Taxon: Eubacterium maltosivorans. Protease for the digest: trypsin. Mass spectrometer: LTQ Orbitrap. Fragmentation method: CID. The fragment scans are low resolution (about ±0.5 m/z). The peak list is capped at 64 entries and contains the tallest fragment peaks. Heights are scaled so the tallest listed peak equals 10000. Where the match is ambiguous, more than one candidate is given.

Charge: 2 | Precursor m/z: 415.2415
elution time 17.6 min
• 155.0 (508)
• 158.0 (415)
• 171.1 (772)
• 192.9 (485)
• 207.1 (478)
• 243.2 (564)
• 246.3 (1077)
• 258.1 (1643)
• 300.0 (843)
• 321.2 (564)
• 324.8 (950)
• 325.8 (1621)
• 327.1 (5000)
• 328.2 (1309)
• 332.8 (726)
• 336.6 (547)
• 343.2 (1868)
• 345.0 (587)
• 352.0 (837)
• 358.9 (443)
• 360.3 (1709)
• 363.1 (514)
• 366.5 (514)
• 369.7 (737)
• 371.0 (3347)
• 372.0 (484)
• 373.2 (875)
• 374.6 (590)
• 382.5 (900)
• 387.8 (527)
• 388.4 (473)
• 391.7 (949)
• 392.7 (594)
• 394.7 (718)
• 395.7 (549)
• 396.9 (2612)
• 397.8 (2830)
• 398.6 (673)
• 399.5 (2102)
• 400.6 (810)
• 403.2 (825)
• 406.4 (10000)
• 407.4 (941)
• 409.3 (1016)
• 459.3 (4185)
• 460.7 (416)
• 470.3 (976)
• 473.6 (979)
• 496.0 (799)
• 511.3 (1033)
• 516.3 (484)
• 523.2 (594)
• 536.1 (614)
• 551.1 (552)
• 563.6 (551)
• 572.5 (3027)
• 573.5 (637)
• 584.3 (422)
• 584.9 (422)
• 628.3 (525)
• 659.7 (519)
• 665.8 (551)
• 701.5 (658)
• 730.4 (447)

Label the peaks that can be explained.
246.3 y2 +VK
360.3 y3 +N
459.3 y4 +V
572.5 y5 +I
701.5 y6 +E
258.1 b3 +AGE
470.3 b5 +IV
584.3 b6 +N
343.2 y3-NH3 or a4
371.0 b4 or y7-H2O²⁺
406.4 p-H2O²⁺
573.5 y5 isotope

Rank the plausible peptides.
AGEIVNVK
P(correct): 99%

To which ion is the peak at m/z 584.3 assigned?
The peak at m/z 584.3 comes from b6, that is, the first 6 residues (AGEIVN), charge 1+.